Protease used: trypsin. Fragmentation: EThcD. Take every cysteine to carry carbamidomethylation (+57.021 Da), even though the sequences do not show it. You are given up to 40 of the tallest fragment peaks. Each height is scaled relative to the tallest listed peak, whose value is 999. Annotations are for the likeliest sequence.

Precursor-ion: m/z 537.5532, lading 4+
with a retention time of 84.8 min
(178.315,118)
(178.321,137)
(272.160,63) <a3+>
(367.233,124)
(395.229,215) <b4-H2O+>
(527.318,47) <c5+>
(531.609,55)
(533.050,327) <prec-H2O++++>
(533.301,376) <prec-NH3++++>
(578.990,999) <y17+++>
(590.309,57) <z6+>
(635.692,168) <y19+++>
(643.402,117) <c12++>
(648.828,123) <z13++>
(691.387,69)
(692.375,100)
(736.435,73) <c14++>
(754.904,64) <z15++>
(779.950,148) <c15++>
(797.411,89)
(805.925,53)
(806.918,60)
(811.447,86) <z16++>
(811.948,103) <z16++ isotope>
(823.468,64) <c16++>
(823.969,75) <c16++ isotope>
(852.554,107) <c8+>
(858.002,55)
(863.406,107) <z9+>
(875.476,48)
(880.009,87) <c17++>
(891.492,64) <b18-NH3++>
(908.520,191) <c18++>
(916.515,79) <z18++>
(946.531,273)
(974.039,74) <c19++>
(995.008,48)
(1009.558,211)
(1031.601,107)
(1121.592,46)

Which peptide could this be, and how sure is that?
  ELGLPLIVKPAHEGSSIGMAK (confidence 99%)

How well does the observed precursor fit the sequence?
m/z (calc) = 537.5528; error = +0.8 ppm.

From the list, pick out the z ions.
z6, z9, z13, z15, z16 and z18.

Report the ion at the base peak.
m/z 578.990 is due to y17+++, that is, the last 17 residues (PLIVKPAHEGSSIGMAK), charge 3+.